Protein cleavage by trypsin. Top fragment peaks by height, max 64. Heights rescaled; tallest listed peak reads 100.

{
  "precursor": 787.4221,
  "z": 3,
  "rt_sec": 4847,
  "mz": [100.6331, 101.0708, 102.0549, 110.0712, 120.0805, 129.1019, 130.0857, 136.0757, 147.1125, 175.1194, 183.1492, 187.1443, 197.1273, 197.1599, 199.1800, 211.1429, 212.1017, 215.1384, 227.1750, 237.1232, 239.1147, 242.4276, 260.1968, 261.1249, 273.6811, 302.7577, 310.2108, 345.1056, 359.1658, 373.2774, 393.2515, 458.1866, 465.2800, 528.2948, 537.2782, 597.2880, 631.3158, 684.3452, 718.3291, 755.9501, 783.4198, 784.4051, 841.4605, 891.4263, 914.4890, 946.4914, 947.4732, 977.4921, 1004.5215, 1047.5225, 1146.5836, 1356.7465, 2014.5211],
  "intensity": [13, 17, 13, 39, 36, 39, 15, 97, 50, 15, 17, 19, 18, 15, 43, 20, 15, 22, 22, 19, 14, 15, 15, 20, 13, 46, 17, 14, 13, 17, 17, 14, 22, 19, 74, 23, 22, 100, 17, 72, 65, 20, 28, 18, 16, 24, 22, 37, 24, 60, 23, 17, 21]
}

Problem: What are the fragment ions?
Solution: y1 = 175.1194 | y5 = 537.2782 | y6 = 684.3452 | y7 = 783.4198 | y8 = 946.4914 | y9 = 1047.5225 | y10 = 1146.5836 | y12 = 1356.7465 | b2 = 215.1384 | b5 = 528.2948 | b8 = 841.4605 | b9 = 1004.5215 | b2-H2O = 197.1273 | b3-H2O = 310.2108 | a2 = 187.1443 | int(PI-CO) = 183.1492 | int(PI) = 211.1429 | int(YP) = 261.1249 | immonium E = 102.0549 | immonium F = 120.0805 | immonium Y = 136.0757

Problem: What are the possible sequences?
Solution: LTLEALAEYPIVTYVFGFTGR, high, 99%